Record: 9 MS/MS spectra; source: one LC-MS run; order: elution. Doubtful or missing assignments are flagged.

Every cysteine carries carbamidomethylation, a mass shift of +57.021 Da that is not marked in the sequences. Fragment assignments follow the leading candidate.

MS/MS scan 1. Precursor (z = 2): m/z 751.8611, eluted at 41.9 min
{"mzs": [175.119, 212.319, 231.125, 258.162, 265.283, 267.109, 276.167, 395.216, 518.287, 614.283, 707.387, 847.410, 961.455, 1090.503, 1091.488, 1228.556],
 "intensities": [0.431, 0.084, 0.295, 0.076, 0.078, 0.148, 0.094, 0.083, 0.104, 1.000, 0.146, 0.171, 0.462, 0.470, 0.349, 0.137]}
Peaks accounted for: 614.283: y10^2; 1090.503: y9; 961.455: y8; 175.119: y1; 847.410: y7; 267.109: int(HE); 276.167: b2; 395.216: b3-18; 258.162: b2-18
Proposed sequence: FKHENAECVVNR
P(correct): 90%
Alternatives: nothing close
Chemical formula: C63H99N21O20S
Theoretical neutral mass: 1501.7096 Da
Taxon: Ruegeria pomeroyi
Order not fixed by the main ion series: F1-K2, A6-N11

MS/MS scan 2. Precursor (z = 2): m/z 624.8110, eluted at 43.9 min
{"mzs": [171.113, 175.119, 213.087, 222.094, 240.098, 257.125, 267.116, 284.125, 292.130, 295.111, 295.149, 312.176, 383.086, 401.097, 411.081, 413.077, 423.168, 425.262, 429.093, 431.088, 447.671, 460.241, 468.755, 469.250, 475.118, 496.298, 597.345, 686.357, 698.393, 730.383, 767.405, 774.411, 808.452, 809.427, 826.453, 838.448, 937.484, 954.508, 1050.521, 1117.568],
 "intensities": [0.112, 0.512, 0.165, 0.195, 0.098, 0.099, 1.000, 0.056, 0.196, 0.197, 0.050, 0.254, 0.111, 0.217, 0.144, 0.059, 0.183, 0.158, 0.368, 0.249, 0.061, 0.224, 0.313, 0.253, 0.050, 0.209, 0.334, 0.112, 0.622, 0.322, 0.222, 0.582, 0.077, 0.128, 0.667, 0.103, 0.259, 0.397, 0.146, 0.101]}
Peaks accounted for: 267.116: a2; 826.453: y7; 698.393: y6; 175.119: y1; 954.508: y8; 597.345: y5; 468.755: y8-18^2; 937.484: y8-17; 312.176: y2; 469.250: y8-17^2; 496.298: y4; 295.111: b2; 292.130: int(YQ); 423.168: b3; 425.262: y3; 809.427: y7-17; 1117.568: y9; 257.125: int(QQ); 295.149: y2-17
Proposed sequence: MYQQTTALHR
P(correct): 99%
Alternatives: nothing close
Chemical formula: C53H85N17O16S
Theoretical neutral mass: 1247.6081 Da
Taxon: Ruegeria pomeroyi
Order not fixed by the main ion series: none

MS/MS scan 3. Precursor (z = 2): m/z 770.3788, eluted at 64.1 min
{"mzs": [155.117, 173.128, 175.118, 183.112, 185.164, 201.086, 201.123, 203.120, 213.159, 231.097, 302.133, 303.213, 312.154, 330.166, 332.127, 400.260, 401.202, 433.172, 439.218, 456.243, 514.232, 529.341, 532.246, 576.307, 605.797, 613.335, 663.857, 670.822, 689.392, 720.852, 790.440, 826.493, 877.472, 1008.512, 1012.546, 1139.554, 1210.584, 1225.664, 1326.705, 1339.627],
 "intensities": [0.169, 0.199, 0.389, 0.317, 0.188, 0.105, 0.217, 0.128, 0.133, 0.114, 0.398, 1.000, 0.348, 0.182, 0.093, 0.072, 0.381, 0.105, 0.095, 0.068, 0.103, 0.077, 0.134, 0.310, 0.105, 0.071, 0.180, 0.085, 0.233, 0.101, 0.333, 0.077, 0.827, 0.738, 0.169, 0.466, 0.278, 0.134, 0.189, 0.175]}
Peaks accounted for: 303.213: y2; 877.472: y8; 1008.512: y9; 1139.554: y10; 302.133: int(TEA); 175.118: y1; 401.202: b4; 312.154: b3-18; 790.440: y7; 183.112: b2-18; 576.307: y5; 1210.584: y11; 689.392: y6; 201.123: b2; 173.128: a2; 330.166: b3; 1339.627: y12; 532.246: b5; 231.097: int(TE); 201.086: int(EA); 605.797: y11^2; 433.172: int(TEAM); 514.232: b5-18; 332.127: int(EAM)
Proposed sequence: VTEAMMSTISADKR
P(correct): 99%
Alternatives: nothing close
Chemical formula: C62H110N18O23S2
Theoretical neutral mass: 1538.7433 Da
Taxon: Ruegeria pomeroyi
Order not fixed by the main ion series: V1-T2, S10-D12
Likely also present: VLTGGVDANALQRPK, 2+, precursor 769.93. Ions: 213.159: b2; 826.493: y7; 1012.546: y9; 1225.664: y12; 1326.705: y13

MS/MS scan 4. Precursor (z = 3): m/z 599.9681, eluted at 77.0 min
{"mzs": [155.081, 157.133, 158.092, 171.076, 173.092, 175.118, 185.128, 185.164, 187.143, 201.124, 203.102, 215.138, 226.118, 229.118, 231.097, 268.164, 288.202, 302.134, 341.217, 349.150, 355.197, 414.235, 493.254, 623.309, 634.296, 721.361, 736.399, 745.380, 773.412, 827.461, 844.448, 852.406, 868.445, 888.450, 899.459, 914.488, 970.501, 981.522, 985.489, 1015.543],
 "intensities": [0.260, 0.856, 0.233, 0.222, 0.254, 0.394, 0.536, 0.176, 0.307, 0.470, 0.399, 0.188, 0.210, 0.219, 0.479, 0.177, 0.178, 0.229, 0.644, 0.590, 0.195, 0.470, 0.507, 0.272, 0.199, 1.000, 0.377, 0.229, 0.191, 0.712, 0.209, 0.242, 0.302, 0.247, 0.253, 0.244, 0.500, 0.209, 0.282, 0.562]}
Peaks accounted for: 868.445: y7; 173.092: a2; 981.522: y8
Proposed sequence: EAAGSVNSTLSTFEEKK
P(correct): 60%
Alternatives: nothing close
Likely also present: TEAYIYDAVR, 2+, precursor 600.80. Ions: 175.118: y1; 231.097: b2; 302.134: b3; 736.399: y6; 899.459: y7; 970.501: y8

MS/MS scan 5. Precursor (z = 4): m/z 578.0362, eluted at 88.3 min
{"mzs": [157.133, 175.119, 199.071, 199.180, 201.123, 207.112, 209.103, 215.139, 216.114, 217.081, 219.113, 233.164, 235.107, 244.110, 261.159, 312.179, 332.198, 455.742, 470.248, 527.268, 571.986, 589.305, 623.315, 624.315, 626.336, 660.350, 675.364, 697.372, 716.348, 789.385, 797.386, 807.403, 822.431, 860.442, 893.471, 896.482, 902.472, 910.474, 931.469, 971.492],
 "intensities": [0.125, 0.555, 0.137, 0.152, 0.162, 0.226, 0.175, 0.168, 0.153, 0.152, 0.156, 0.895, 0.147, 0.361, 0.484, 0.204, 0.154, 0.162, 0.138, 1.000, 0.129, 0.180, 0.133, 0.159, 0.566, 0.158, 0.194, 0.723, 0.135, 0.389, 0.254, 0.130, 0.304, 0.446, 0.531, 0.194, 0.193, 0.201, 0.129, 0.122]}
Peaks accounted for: 527.268: y5; 697.372: y7; 626.336: y6; 175.119: y1; 860.442: y8; 789.385: b7-18; 207.112: int(AY-28); 312.179: y2; 902.472: b8-18; 589.305: b5-18; 209.103: int(HA); 201.123: int(LS); 660.350: b6-18; 217.081: int(SE); 235.107: int(AY); 470.248: y4; 199.071: int(SE-18); 716.348: b14-18^2; 807.403: b7; 931.469: y9
Proposed sequence: ENLLHAELSEGANAYAVGGTHR
P(correct): 90%
Alternatives: nothing close
Chemical formula: C98H153N31O34
Theoretical neutral mass: 2308.1196 Da
Taxon: Ruegeria pomeroyi
Order not fixed by the main ion series: E1-E7, L8-N13, G19-T20

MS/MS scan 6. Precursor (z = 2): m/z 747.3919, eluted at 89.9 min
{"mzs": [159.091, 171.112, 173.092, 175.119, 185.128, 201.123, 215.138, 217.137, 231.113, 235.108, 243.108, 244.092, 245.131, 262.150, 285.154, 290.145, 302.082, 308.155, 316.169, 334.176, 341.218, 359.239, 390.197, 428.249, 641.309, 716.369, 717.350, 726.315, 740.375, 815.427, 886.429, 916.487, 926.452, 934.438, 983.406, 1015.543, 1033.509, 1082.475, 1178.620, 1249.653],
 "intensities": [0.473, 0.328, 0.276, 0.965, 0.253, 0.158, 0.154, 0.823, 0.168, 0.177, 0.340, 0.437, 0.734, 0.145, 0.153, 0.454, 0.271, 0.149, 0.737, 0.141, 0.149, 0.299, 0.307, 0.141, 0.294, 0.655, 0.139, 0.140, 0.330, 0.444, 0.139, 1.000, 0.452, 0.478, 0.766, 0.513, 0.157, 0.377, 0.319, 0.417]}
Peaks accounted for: 916.487: y9; 175.119: y1; 217.137: a2; 316.169: b3; 245.131: b2; 716.369: y7; 1015.543: y10; 815.427: y8; 1249.653: y12; 243.108: int(GAN); 1178.620: y11; 359.239: y3; 185.128: int(IA); 235.108: int(AY); 201.123: int(VT); 334.176: int(AYV)
Proposed sequence: MIAYVTVGANDIAR
P(correct): 99%
Alternatives: nothing close
Chemical formula: C65H108N18O20S
Theoretical neutral mass: 1492.7708 Da
Taxon: Ruegeria pomeroyi
Order not fixed by the main ion series: M1-I2, G8-D11, I12-A13

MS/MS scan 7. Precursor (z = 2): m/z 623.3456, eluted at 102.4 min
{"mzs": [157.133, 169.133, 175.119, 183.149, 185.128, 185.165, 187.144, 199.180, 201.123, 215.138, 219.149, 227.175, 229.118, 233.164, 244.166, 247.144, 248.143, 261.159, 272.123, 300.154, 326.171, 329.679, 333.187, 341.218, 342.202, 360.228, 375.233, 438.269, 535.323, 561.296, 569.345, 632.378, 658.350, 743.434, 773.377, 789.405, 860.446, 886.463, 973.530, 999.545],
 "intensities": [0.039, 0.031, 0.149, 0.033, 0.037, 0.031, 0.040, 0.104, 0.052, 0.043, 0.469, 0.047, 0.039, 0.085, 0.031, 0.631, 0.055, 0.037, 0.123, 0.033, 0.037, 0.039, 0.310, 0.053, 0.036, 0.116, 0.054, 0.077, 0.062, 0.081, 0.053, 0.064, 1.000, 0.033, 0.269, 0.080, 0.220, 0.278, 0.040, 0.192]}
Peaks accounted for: 658.350: y6; 247.144: b2; 219.149: a2; 333.187: y3; 886.463: y8; 773.377: y7; 999.545: y9; 175.119: y1; 360.228: b3; 199.180: int(II-28); 233.164: int(FI-28); 561.296: y5; 201.123: int(ID-28); 227.175: int(II); 229.118: int(ID); 329.679: y6^2; 261.159: int(FI); 326.171: int(IDP); 342.202: int(IID)
Proposed sequence: VFIIDPIDGTR
P(correct): 99%
Alternatives: nothing close
Chemical formula: C57H92N14O17
Theoretical neutral mass: 1244.6765 Da
Taxon: Ruegeria pomeroyi
Order not fixed by the main ion series: V1-F2, I7-D8, G9-T10
Likely also present: GDVIAEVADLSR, 2+, precursor 622.83. Ions: 272.123: b3; 375.233: y3; 789.405: y7; 860.446: y8; 973.530: y9

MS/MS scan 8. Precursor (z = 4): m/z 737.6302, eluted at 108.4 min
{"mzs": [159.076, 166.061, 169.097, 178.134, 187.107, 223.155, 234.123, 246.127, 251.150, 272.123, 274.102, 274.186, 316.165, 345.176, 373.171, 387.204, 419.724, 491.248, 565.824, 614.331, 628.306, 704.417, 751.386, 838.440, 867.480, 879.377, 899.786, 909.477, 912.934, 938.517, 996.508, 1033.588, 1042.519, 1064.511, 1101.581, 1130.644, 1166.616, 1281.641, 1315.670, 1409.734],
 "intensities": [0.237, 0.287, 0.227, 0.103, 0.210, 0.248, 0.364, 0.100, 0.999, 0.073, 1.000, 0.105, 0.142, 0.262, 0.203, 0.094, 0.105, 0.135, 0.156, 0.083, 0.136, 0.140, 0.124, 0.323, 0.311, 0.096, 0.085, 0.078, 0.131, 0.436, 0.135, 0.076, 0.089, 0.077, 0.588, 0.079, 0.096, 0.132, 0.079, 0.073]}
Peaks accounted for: 251.150: b2; 838.440: y8; 223.155: a2; 373.171: int(DGLS); 316.165: int(PAF); 628.306: y6; 491.248: y5; 996.508: y10; 1281.641: y13; 751.386: b7; 419.724: y8^2; 246.127: y5^2; 1166.616: y12; 387.204: int(PAFA); 1042.519: y20^2; 899.786: y26^3; 614.331: int(PAFANL); 909.477: y9; 1409.734: y14
Proposed sequence: LHPAFANLTEAEMIKDGLSAPLHSGAEK
P(correct): 90%
Alternatives: nothing close
Chemical formula: C130H207N35O41S
Theoretical neutral mass: 2946.4909 Da
Taxon: Ruegeria pomeroyi
Order not fixed by the main ion series: L1-H2, P3-N7, T9-I14, G17-L18, P21-L22, S24-K28

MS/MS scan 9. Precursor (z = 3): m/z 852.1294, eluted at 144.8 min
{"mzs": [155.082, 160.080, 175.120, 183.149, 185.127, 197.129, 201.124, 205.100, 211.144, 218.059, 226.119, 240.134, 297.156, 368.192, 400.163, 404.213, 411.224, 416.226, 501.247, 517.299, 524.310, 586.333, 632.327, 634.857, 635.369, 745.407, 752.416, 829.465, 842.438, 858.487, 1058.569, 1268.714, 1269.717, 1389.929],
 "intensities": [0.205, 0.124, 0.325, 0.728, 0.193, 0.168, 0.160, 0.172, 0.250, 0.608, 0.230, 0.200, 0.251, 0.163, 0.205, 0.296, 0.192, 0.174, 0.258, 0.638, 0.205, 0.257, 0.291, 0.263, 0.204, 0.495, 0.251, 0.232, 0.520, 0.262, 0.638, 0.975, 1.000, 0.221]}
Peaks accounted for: 1269.717: y12 iso1; 1268.714: y12; 183.149: int(LP-28); 517.299: y5; 1058.569: y10; 218.059: b2; 745.407: y7; 404.213: y4; 632.327: y6; 634.857: y12^2; 858.487: y8; 501.247: int(PGAAFG); 586.333: y11^2; 297.156: int(AAPG); 211.144: int(LP); 226.119: int(APG); 155.082: int(PG); 400.163: b4-18; 524.310: int(PLAEI); 240.134: int(AAP); 185.127: int(IA); 411.224: int(PLAE); 201.124: int(IS)
Proposed sequence: GCISIAAPGAAFGLPLAEIIDIGAEK
P(correct): 90%
Alternatives: nothing close
Chemical formula: C115H188N28O35S
Theoretical neutral mass: 2553.3513 Da
Taxon: Ruegeria pomeroyi
Order not fixed by the main ion series: G1-C2, I3-L14, A17-E18, G23-K26

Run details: Species listed for the study: Alteromonas macleodii and Ruegeria pomeroyi DSS-3. Recorded for this sample: strain: DSS-3; material: cells; medium: acetate. Proteins were proteolysed with trypsin. The instrument used was Orbitrap Fusion.